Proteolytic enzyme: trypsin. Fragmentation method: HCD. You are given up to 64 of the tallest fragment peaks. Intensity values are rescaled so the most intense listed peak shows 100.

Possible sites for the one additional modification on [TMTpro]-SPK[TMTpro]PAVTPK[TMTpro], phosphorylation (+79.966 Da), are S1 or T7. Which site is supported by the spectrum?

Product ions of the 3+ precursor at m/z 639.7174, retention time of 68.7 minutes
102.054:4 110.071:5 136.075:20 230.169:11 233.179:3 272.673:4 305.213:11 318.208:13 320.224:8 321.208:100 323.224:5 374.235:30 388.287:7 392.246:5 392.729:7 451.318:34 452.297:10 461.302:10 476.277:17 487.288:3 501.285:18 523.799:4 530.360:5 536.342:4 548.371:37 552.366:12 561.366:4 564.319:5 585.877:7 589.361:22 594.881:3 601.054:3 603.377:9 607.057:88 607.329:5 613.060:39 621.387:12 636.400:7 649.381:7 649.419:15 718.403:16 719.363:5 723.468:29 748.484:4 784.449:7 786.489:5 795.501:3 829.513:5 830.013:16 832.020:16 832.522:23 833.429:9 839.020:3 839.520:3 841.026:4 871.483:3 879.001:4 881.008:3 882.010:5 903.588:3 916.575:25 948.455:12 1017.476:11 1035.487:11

The answer is S1, corresponding to [TMTpro]-S[Phospho]PK[TMTpro]PAVTPK[TMTpro]. Supporting ion data: b3^2 at 501.285, y8^2 at 723.468 and y6 at 916.575. Fit: S1, not T7.

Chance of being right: 0.99
Annotated peaks: {"607.057": "precursor-H3PO4^3", "548.371": "y2", "451.318": "y1", "723.468": "y8^2", "916.575": "y6", "501.285": "b3^2", "649.419": "y3", "305.213": "tag ion", "452.297": "b3-H3PO4^2", "636.400": "b7-H3PO4^2", "585.877": "b6-H3PO4^2", "530.360": "y2-H2O", "748.484": "y4", "536.342": "b5-H3PO4^2", "903.588": "b3-H3PO4"}